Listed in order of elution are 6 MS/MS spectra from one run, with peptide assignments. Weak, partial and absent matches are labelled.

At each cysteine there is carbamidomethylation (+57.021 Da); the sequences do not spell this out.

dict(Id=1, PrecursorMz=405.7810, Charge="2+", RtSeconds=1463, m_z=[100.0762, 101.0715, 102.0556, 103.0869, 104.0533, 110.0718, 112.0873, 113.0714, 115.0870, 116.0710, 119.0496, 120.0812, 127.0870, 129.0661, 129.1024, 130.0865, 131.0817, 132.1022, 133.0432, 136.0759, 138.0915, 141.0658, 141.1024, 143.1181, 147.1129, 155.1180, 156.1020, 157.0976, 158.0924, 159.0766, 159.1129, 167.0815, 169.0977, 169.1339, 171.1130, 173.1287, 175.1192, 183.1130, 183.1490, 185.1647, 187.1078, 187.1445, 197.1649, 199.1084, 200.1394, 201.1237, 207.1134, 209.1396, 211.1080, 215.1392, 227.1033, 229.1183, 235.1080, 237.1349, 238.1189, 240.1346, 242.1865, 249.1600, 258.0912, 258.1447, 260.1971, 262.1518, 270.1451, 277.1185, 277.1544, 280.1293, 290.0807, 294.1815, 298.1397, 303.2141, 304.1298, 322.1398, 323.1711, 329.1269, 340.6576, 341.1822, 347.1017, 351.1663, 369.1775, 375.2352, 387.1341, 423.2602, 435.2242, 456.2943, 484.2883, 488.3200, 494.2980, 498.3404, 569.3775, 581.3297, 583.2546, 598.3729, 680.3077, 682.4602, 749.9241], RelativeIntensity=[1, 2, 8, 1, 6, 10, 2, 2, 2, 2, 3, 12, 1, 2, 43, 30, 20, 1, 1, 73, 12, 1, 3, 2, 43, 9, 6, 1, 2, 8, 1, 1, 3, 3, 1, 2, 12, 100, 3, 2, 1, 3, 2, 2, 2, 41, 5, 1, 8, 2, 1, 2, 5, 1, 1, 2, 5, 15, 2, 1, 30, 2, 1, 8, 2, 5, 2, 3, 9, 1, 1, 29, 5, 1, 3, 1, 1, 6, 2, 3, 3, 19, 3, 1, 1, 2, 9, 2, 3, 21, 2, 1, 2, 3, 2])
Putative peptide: unassigned

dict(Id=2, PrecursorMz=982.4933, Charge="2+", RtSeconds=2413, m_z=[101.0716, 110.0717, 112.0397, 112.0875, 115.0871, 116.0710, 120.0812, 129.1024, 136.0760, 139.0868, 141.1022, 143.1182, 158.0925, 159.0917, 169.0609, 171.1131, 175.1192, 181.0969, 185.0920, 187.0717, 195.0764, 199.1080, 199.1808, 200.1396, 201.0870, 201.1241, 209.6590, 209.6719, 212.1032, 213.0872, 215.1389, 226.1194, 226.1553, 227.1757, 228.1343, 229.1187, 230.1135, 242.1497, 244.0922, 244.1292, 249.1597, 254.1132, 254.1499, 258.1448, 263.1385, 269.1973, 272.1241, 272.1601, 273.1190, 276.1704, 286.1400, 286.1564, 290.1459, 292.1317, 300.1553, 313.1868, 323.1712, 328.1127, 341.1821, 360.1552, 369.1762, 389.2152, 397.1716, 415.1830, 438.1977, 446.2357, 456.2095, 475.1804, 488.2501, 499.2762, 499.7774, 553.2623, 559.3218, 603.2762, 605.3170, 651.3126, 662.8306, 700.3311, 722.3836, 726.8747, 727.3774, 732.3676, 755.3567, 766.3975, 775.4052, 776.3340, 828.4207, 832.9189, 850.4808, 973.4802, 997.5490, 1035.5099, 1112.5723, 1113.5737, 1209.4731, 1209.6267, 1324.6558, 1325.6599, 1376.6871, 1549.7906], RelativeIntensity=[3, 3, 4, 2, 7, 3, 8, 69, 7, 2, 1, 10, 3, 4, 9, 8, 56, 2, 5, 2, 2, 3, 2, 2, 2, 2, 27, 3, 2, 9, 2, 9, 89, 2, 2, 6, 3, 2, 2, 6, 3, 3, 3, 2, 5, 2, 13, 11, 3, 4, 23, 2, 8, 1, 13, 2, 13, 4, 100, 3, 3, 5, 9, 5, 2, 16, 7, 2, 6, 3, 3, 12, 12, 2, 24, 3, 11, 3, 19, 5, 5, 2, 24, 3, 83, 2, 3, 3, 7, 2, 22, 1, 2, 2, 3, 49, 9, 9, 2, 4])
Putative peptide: (ac)-SGLDPKDPDFKYLGVDR - 0.99
Annotation: 341.18 is int DPK; 226.16 is int PK; 775.41 is y13++; 175.12 is y1; 1209.63 is y10; 755.36 is b7; 605.32 is y10++; 286.14 is int GLD; 997.55 is y8; 722.38 is y6; 446.24 is y4; 272.12 is int GVD; 300.16 is b3; 553.26 is int PKDPD; 559.32 is y5; 662.83 is y11++; 272.16 is a3; 143.12 is int GL-CO; 169.06 is b2-H2O; 1325.66 is y11 isotope; 213.09 is int DP; 1324.66 is y11; 397.17 is b4-H2O; 171.11 is int GL; 290.15 is y2; 120.08 is imm. F; 850.48 is y7; 456.21 is int DPKD; 136.08 is imm. Y; 244.13 is int KD; 229.12 is int LD; 488.25 is int PDFK; 415.18 is b4; 727.38 is y12++ isotope; 185.09 is int DP-CO; 726.87 is y12++; 389.22 is y3; 328.11 is int DPD; 276.17 is int FK; 1549.79 is y13; 766.40 is y13-H2O++; 700.33 is int PKDPDF; 158.09 is y1-NH3; 273.12 is y2-NH3; 360.16 is int PDF; 499.78 is y8++ isotope; 499.28 is y8++; 651.31 is int PDFKY; 832.92 is y14++; 112.09 is imm. R-NH3; 475.18 is int DPDF; 1113.57 is y9 isotope; 187.07 is b2; 201.12 is int LD-CO; 973.48 is p-H2O++; 1112.57 is y9

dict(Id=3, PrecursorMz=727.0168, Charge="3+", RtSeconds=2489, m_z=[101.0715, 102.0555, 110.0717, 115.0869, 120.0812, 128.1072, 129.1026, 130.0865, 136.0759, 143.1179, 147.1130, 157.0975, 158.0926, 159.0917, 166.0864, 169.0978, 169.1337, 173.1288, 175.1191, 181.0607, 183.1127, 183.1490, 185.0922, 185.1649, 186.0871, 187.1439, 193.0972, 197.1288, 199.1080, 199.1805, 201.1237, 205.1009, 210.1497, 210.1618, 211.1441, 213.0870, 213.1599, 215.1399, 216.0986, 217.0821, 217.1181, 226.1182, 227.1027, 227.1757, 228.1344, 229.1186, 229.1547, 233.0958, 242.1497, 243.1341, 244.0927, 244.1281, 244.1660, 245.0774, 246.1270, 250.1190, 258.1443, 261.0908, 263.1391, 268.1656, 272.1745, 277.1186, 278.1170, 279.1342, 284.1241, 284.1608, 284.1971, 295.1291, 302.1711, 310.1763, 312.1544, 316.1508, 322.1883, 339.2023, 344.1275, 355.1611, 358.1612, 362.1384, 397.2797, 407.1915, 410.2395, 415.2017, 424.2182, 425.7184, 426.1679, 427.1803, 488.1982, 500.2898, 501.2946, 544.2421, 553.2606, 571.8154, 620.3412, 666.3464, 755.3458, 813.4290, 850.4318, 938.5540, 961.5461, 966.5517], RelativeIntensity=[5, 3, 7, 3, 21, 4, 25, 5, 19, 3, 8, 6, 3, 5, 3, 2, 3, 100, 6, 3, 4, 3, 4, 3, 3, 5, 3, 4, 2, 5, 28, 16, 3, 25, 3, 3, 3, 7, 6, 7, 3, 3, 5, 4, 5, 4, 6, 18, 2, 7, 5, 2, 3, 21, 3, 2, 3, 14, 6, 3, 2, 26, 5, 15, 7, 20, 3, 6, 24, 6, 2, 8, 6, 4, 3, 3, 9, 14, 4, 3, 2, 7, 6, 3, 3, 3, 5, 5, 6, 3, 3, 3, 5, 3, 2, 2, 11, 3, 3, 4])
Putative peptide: SLDEILNADKDDPSLENYK - 0.90
Annotation: 173.13 is a2; 201.12 is b2; 129.10 is y1-H2O; 136.08 is imm. Y; 850.43 is y7; 358.16 is int LDE; 316.15 is b3; 147.11 is y1; 310.18 is y2; 424.22 is y3; 130.09 is y1-NH3; 183.11 is b2-H2O; 553.26 is y4; 102.06 is imm. E; 427.18 is b4-H2O; 425.72 is y7++; 407.19 is y3-NH3; 666.35 is y5

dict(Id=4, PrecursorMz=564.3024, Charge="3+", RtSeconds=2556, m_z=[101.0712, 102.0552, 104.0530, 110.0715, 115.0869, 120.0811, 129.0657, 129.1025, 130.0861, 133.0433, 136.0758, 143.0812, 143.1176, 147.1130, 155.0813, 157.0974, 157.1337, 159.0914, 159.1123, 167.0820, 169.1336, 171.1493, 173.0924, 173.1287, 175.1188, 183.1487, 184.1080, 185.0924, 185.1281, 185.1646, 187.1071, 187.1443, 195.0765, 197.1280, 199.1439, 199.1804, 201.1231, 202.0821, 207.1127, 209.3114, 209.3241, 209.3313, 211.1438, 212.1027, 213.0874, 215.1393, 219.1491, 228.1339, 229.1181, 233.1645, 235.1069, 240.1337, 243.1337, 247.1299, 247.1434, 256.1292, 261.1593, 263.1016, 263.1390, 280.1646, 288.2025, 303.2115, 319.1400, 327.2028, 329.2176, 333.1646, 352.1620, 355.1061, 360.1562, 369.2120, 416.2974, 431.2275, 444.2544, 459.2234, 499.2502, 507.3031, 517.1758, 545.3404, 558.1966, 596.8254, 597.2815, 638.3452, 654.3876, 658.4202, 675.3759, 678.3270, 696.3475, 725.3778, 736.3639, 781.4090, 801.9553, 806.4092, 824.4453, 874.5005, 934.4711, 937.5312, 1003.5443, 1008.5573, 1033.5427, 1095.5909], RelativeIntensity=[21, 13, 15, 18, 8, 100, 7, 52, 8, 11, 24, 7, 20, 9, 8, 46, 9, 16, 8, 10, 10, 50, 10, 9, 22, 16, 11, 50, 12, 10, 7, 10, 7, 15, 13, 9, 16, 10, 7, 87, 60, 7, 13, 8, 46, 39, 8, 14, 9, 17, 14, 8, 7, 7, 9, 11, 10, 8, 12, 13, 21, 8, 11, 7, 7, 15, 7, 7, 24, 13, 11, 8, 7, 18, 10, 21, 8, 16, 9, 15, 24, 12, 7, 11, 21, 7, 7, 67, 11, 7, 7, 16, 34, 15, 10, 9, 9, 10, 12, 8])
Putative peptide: SPLSNPSALVSMGFRK - 0.99
Annotation: 120.08 is imm. F; 725.38 is y6; 129.10 is y1-H2O; 185.09 is b2; 157.10 is a2; 824.45 is y7; 507.30 is y4; 104.05 is imm. M; 596.83 is y11++; 280.16 is b3-H2O; 369.21 is int PSAL; 638.35 is y5; 736.36 is b8-H2O; 256.13 is int PSA; 499.25 is b5; 167.08 is b2-H2O; 1008.56 is y9; 937.53 is y8; 147.11 is y1; 1095.59 is y10; 303.21 is y2; 130.09 is y1-NH3

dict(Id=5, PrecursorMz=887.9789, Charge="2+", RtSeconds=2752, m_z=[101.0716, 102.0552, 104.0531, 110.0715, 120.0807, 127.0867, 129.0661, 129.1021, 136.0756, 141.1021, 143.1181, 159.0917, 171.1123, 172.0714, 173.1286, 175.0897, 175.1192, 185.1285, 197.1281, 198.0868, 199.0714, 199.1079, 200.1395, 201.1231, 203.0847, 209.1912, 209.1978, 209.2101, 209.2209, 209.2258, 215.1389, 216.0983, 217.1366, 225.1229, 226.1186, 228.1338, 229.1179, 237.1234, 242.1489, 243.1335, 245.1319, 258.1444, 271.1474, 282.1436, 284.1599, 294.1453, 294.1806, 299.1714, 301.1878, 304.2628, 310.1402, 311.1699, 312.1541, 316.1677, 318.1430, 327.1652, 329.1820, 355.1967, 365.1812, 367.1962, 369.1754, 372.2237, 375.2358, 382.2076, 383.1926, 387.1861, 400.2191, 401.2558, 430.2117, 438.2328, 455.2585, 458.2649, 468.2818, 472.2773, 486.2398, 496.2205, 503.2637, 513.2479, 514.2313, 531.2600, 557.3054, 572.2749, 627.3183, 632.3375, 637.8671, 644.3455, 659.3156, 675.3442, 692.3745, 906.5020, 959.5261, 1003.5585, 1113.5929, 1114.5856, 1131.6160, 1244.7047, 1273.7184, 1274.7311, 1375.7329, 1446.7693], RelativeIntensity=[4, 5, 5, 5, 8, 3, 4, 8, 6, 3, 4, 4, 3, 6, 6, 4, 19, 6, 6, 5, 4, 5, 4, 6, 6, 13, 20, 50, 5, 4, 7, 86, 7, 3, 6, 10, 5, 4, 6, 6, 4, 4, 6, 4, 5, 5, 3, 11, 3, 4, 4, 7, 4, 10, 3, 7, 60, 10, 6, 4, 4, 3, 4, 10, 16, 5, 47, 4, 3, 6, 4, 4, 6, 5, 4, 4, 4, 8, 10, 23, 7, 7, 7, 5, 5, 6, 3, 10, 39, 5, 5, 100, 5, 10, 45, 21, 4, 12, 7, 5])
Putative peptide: TNLAMIQPTLPGYTVR - 0.99
Annotation: 1003.56 is y9; 216.10 is b2; 329.18 is b3; 400.22 is b4; 1131.62 is y10; 692.37 is y6; 531.26 is b5; 1244.70 is y11; 175.12 is y1; 383.19 is b4-NH3; 299.17 is int NLA; 228.13 is int NL; 1114.59 is y10-NH3; 675.34 is y6-NH3; 514.23 is b5-NH3; 382.21 is b4-H2O; 316.17 is int LAM; 513.25 is b5-H2O; 217.14 is int MI-CO; 215.14 is int TL; 311.17 is b3-H2O; 327.17 is int QPT; 1375.73 is y12; 557.31 is y10-H2O++; 627.32 is b6-NH3; 136.08 is imm. Y; 197.13 is int TL-H2O; 201.12 is int TV; 203.08 is int AM; 644.35 is b6; 185.13 is int LA; 242.15 is int IQ; 226.12 is int QP; 173.13 is int TV-CO; 1446.77 is y13; 198.09 is b2-H2O; 906.50 is y8; 199.11 is int PT; 104.05 is imm. M; 199.07 is b2-NH3; 375.24 is y3; 175.09 is int AM-CO; 245.13 is int MI; 101.07 is imm. Q; 200.14 is int NL-CO; 312.15 is b3-NH3; 503.26 is a5; 372.22 is a4; 171.11 is int PT-CO; 430.21 is int NLAM; 318.14 is int PGY; 301.19 is a3

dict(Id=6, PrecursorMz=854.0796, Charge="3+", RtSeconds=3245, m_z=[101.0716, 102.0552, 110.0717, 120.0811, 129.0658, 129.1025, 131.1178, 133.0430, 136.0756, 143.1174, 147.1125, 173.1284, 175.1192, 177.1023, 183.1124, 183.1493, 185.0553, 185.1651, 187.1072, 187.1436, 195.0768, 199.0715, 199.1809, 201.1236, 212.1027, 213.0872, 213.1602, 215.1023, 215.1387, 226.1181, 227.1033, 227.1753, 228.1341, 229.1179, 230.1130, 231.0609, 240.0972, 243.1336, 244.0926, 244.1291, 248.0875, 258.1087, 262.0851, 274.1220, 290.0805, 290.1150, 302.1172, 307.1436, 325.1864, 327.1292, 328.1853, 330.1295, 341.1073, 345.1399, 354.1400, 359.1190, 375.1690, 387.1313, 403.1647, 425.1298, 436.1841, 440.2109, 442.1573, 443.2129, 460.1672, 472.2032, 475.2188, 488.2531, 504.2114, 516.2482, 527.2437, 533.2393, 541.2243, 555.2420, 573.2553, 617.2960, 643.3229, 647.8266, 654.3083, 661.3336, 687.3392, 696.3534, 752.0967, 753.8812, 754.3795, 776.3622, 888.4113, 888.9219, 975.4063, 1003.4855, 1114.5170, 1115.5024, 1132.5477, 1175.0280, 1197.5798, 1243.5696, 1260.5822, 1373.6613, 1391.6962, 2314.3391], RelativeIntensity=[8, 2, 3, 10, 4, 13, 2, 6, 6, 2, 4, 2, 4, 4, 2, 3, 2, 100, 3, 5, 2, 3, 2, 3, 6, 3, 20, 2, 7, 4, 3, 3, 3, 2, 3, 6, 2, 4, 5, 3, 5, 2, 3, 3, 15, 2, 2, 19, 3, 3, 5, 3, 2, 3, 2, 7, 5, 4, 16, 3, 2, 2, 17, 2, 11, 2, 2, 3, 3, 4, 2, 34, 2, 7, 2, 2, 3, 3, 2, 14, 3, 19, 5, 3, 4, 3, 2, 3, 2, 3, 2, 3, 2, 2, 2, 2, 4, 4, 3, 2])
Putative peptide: LVDDQTICEIIEQNLDKPECK - 0.99
Annotation: 185.17 is a2; 533.24 is y4; 213.16 is b2; 307.14 is y2; 403.16 is int ICE; 290.08 is int CE; 661.33 is y5; 129.10 is y1-H2O; 460.17 is int DDQT; 101.07 is imm. Q; 359.12 is int DDQ; 215.14 is int TI; 231.06 is int DD; 212.10 is int QT-H2O; 133.04 is imm. C(cam); 244.09 is int DQ; 328.19 is b3; 187.14 is int TI-CO; 375.17 is int TIC; 147.11 is y1; 516.25 is int ICEI; 387.13 is int PEC; 1260.58 is y10; 243.13 is int EI; 1373.66 is y11; 274.12 is int IC; 687.34 is y11++; 327.13 is int DQT-H2O; 230.11 is int QT; 1003.49 is y8; 776.36 is y6; 330.13 is int VDD; 643.32 is y5-H2O; 262.09 is int CE-CO; 201.12 is int LD-CO; 227.10 is int PE; 504.21 is int TICE; 345.14 is int DQT; 228.13 is int NL; 227.18 is int II; 187.11 is int VD-CO; 244.13 is int DK; 199.18 is int II-CO; 654.31 is b6-H2O; 258.11 is int EQ; 436.18 is y3; 102.06 is imm. E; 1114.52 is y9-NH3; 443.21 is b4; 1243.57 is y10-NH3; 240.10 is int EQ-H2O; 229.12 is int LD; 290.12 is y2-NH3; 888.41 is y14++; 215.10 is int VD

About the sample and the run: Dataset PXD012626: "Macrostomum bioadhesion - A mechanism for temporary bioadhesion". The biological source of the sample is Macrostomum lignano. Footprint, tail tissue or PNA pull-down proteins reduced (DTT), alkylated (iodoacetamide), digested with trypsin, chymotrypsin, V8, LysC or LysN, ZipTip C18 cleanup; nano-HPLC C18 column coupled to Q Exactive. Sample details: strain: DV1. The proteins had been digested by trypsin. MS2 spectra: HCD, acquired on Q Exactive.